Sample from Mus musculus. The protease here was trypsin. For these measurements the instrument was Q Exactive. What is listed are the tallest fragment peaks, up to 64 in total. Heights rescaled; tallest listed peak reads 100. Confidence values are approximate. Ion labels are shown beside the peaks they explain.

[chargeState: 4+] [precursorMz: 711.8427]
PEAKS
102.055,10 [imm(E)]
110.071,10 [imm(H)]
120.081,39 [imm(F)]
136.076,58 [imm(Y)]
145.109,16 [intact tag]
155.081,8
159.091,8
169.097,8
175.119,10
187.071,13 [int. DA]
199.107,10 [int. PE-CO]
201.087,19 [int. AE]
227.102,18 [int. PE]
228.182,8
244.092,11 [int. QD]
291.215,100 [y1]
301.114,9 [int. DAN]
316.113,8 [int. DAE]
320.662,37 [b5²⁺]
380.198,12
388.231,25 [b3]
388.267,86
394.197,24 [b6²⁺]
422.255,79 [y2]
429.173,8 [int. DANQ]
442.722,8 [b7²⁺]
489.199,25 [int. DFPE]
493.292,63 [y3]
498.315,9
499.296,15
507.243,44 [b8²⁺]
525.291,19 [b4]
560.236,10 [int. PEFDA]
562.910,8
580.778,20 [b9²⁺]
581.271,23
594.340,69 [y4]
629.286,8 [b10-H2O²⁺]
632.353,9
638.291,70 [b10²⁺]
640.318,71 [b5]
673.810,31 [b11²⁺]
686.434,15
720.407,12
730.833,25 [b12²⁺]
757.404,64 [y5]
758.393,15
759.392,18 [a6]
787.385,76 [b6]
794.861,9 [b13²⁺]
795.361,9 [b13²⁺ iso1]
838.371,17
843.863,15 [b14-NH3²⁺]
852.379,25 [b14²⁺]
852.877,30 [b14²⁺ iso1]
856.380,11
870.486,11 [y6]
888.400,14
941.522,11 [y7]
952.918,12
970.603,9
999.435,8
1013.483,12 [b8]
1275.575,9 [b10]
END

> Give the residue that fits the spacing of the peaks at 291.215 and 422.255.
Observed difference: 131.040. Matching residue: methionine (M). Residue mass: 131.040.

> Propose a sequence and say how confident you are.
(itraq4)-GSVHDFPEFDANQDAEALYTAMK(itraq4) 99%

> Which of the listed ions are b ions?
b3, b4, b5, b6, b7, b8, b9, b10, b11, b12, b13 and b14.

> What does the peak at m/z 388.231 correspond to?
At m/z 388.231 the ion is b3, which denotes the first 3 residues (GSV), charge 1+.